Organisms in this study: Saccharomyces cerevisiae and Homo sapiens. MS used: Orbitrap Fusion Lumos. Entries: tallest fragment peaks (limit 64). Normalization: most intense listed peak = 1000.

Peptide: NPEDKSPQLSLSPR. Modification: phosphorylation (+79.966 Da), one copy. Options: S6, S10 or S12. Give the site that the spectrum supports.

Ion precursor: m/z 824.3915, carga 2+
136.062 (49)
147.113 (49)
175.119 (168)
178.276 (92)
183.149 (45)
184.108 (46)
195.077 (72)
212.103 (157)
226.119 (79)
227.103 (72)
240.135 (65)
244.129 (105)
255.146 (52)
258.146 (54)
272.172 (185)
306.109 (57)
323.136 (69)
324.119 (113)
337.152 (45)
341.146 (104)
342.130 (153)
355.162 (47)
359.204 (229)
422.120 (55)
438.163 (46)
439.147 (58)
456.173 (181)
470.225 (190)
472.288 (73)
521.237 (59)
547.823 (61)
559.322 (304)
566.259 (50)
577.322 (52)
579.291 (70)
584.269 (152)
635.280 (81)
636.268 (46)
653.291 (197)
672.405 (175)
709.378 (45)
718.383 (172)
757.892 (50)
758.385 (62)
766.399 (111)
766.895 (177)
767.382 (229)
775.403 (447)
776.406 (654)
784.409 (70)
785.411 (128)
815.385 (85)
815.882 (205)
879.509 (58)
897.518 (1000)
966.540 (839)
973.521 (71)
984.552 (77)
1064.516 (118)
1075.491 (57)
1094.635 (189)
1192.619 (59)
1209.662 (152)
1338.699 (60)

With the modification at S6, the peptide reads NPEDKS[Phospho]PQLSLSPR. y5 at 559.322, y6 at 672.405 and y8 at 897.518 can be matched with the modification on S6, but not with it on S10. Evidence: y3 at 359.204, y5 at 559.322 and y8 at 897.518. Fits S6. Does not fit S12.

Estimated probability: 99%
Fragment annotation:
  175.119 y1
  272.172 y2
  359.204 y3
  472.288 y4
  559.322 y5
  672.405 y6
  897.518 y8
  1064.516 y9
  1192.619 y10
  212.103 b2
  341.146 b3
  456.173 b4
  584.269 b5
  255.146 y2-NH3
  879.509 y8-H2O
  966.540 y9-H3PO4
  1094.635 y10-H3PO4
  547.823 y10-H3PO4(2+)
  1209.662 y11-H3PO4
  1338.699 y12-H3PO4
  718.383 y13-H3PO4(2+)
  195.077 b2-NH3
  323.136 b3-H2O
  324.119 b3-NH3
  438.163 b4-H2O
  439.147 b4-NH3
  566.259 b5-H2O
  653.291 b6-H3PO4
  184.108 a2
  775.403 p-H3PO4(2+)
  815.385 p-H2O(2+)
  815.882 p-NH3(2+)
  226.119 int PQ
  227.103 int PE
  244.129 int DK
  342.130 int PED
  470.225 int PEDK